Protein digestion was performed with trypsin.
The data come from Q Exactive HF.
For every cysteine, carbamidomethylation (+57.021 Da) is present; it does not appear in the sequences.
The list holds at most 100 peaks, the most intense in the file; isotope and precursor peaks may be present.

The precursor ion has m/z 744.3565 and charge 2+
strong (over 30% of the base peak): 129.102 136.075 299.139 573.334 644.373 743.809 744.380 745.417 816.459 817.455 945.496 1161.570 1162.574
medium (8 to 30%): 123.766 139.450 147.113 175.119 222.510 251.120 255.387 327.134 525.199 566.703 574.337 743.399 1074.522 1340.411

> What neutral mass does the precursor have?
The calculation (m/z − 1.00728) × 2 returns 1486.698 Da.

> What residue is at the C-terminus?
It is arginine (R).

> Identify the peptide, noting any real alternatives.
{"YYSEEATAPTTVR": 0.99}

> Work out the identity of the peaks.
| m/z | ion |
|---|---|
| 136.075 | immonium Y |
| 175.119 | y1 |
| 299.139 | a2 |
| 327.134 | b2 |
| 525.199 | b4-H2O |
| 573.334 | y5 |
| 574.337 | y5 13C |
| 644.373 | y6 |
| 816.459 | y8 |
| 945.496 | y9 |
| 1161.570 | y11 |
| 1162.574 | y11 13C |